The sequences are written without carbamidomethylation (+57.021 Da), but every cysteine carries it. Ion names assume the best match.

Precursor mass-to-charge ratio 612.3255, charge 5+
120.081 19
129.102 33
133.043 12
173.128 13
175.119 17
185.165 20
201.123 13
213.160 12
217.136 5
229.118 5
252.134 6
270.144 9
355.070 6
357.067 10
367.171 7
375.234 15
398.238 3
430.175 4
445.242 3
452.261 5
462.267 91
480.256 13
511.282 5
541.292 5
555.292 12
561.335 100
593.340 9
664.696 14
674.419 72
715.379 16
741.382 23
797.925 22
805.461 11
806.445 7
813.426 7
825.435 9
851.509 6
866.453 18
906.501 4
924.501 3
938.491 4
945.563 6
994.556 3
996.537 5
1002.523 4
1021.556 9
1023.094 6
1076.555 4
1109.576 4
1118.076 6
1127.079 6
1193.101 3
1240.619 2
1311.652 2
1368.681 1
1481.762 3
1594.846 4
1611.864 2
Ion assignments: 133.04 -> immonium C(cam) | 173.13 -> internal SL-CO | 175.12 -> y1+ | 185.17 -> internal LV-CO | 201.12 -> internal SL | 213.16 -> internal LV | 252.13 -> internal PTA-H2O | 270.14 -> internal PTA | 367.17 -> b4+ | 375.23 -> y3+ | 398.24 -> internal KPTA | 430.18 -> internal PTAC | 445.24 -> y4-NH3+ | 452.26 -> a5+ | 462.27 -> y4+ | 480.26 -> b5+ | 555.29 -> b10++ | 561.34 -> y5+ | 593.34 -> b6+ | 664.70 -> b19+++ | 674.42 -> y6+ | 741.38 -> b14++ | 797.93 -> b15++ | 805.46 -> y7+ | 866.45 -> b8+ | 906.50 -> y8+ | 994.56 -> b9+ | 996.54 -> b19++ | 1076.56 -> b20++ | 1109.58 -> b10+ | 1118.08 -> b21-H2O++ | 1127.08 -> b21++ | 1240.62 -> b11+ | 1311.65 -> b12+ | 1368.68 -> b13+ | 1481.76 -> b14+ | 1594.85 -> b15+
Hits:
* AGTHILCIKDMAGLLKPTACTMLVSSLR [high]
Molecular formula: C131H229N37O38S4
Calculated monoisotopic mass: 3056.6007 Da
Matched intensity: 77%
Cleavages seen: 19 of 27
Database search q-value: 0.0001
Source protein: Pyruvate carboxylase, mitochondrial (PC, P11498)
Organism: Homo sapiens
Measured neutral mass: 3056.591 Da

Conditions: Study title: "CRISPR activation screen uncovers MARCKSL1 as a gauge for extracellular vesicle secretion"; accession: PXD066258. The biological source of the sample is Homo sapiens. Digestion: trypsin. Fragmentation = HCD.